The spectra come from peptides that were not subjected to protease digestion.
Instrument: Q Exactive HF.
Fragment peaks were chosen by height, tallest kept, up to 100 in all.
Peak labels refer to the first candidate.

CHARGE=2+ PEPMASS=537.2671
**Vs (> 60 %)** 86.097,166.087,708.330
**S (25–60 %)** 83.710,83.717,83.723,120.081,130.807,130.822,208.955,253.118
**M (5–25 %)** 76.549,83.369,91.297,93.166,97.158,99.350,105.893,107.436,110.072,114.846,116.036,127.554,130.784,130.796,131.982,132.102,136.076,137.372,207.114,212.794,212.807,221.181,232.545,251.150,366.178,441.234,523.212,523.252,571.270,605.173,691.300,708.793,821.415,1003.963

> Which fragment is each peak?
166.09 y1 +F, 253.12 y2 +S, 251.15 b2 +IH, 366.18 b3 +D, 708.33 b6 +LDN, 821.42 b7 +I, 691.30 b6-17, 86.10 Imm-L/I, 110.07 Imm-H, 120.08 Imm-F

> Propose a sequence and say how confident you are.
IHDLDNISF (confident)

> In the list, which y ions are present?
y1 and y2.

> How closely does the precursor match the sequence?
The computed m/z is 537.2667; the error is therefore +0.7 ppm.

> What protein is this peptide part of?
Proteasome subunit beta type-2 (PSMB2, P49721), residues 188 to 196.

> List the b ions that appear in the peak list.
b2, b3, b6 and b7.